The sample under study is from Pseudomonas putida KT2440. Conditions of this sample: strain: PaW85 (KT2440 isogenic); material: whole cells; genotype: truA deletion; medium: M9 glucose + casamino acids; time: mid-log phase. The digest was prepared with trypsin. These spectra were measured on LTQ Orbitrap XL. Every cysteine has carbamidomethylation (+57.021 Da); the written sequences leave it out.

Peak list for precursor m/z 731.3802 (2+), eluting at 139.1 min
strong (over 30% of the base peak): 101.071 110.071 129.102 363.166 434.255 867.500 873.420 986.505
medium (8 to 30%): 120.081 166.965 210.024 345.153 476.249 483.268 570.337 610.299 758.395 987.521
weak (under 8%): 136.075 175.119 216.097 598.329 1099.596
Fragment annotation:
imm. Q: 101.071
imm. F: 120.081
y1: 175.119
int. SQ: 216.097
b3-H2O: 345.153
b3: 363.166
b4: 476.249
y6: 570.337
y8: 758.395
y9: 873.420
y10: 986.505
y11: 1099.596
Suggested sequence: FSQLIN[Deamidated]GMPAGAVR - very likely
Mods: deamidation on N6
Calculated monoisotopic mass: 1460.7446 Da
Bond coverage: 6 of 13
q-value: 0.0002
Protein: Exopolyphosphatase (ppx, Q88CG5)
Position in protein: 71-84
Protein's organism: Pseudomonas putida
Neutral mass: 1460.746 Da
Residues whose order the peaks leave open: F1-Q3, G7-M8, P9-V13